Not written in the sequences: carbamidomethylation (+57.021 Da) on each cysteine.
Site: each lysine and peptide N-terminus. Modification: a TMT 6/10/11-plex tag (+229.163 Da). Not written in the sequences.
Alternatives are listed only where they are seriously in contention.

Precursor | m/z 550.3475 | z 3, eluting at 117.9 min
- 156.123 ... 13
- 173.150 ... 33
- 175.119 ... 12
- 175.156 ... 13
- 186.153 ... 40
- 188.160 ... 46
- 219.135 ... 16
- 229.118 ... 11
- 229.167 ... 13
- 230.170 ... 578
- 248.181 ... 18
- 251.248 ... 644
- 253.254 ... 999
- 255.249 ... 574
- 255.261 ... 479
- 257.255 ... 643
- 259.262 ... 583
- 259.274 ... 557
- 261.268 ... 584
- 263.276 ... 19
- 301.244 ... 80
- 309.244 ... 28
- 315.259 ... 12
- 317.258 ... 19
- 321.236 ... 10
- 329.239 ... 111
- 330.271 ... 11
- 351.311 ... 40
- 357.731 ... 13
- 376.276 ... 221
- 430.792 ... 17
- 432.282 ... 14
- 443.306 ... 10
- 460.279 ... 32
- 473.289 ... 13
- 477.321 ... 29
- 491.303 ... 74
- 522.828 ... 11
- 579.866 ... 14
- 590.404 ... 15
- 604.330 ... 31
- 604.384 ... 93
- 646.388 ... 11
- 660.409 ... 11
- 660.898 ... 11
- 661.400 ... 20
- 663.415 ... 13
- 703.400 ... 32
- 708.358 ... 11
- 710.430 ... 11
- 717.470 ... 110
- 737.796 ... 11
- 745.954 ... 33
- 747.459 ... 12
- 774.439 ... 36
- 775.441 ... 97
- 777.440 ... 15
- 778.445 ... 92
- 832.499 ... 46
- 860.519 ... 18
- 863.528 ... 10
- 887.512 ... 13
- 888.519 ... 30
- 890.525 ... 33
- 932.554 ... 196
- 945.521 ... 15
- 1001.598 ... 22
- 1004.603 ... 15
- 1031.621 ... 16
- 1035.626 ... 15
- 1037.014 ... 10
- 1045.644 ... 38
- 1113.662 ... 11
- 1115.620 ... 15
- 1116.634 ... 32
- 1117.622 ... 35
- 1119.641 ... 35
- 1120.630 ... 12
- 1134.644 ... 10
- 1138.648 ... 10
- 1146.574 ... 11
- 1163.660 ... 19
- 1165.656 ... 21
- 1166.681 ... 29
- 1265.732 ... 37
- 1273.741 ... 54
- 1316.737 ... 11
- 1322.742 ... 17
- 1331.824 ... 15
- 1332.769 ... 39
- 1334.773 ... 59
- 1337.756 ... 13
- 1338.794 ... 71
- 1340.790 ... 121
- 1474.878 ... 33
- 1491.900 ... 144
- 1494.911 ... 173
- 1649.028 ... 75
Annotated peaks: 230.170 (cleaved tag) | 301.244 (a1) | 329.239 (b1) | 376.276 (y1) | 432.282 (a2) | 460.279 (b2) | 473.289 (y2-H2O) | 491.303 (y2) | 579.866 (b6++) | 604.384 (y3) | 660.898 (y7++) | 717.470 (y4) | 832.499 (y5) | 932.554 (b4) | 1045.644 (b5) | 1273.741 (b7) | 1649.028 (precursor)
Candidates: {"VMKDILDK": "fairly confident"}
Modified residues: only the fixed ones | Monoisotopic mass: 1648.0202 Da | Error: +0.3 ppm | Bond coverage: 7 of 7 | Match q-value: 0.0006 | Observed mass: 1648.021 Da | Order not fixed by the main ion series: none

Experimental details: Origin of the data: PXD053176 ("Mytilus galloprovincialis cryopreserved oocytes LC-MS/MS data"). The sample was prepared from Mytilus galloprovincialis. Cleaved with trypsin. Run on LTQ Orbitrap Elite.